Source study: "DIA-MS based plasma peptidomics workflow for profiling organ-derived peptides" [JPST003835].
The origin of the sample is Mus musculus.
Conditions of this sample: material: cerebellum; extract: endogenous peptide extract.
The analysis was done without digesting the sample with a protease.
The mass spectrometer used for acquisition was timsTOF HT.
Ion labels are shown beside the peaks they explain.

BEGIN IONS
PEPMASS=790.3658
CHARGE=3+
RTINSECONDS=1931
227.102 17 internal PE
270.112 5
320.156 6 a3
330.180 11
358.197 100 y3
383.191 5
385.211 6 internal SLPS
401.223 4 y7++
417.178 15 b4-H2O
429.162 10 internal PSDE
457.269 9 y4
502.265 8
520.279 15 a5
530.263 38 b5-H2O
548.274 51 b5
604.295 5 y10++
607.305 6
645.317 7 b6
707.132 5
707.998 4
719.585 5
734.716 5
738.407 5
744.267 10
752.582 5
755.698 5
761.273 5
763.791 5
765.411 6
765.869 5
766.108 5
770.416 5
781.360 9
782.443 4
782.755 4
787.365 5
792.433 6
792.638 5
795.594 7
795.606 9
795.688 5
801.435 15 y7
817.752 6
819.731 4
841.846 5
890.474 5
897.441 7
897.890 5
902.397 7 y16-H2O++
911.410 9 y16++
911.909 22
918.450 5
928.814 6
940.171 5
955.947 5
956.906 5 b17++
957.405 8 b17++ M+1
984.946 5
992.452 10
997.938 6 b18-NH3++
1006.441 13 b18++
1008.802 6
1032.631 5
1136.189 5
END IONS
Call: FAESLPSDEEGENYSKEVPEI - good, 90%
Molecular formula: C103H153N23O41
Monoisotopic mass: 2368.0594 Da
Error: +6.8 ppm
Intensity explained: 56%
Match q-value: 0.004
Species: Mus musculus
Observed mass: 2368.076 Da
Residues the ladder does not order: F1-L5, S7-G11, E12-Y14, S15-E17, P19-I21